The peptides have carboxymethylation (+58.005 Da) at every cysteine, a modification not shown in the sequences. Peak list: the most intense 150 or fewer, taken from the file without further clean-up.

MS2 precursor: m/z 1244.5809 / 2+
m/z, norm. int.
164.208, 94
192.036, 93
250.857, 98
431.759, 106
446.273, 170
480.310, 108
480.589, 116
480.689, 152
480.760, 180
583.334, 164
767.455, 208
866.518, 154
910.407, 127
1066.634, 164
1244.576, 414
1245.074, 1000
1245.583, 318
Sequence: [-17.0265]-QQNCQGGFSSTQDTVVALHALSR
Confidence: toss-up
Next best: none found
Neutral mass: 2487.147 Da
Assigned peaks:
1245.07: precursor 2+ M+1
1244.58: precursor 2+
1245.58: precursor 2+ M+2
767.46: y_7
446.27: y_4
1066.63: y_10
583.33: y_5
866.52: y_8

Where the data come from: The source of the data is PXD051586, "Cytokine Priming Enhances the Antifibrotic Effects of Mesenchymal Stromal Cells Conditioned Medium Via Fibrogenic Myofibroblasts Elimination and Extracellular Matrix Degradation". Species: Homo sapiens. The sample: strain: adipose-derived mesenchymal stromal cells; material: conditioned medium; treatment: none (resting); extract: proteins retained on 3 kDa filter. The protease used was trypsin. Spectra from Orbitrap Fusion.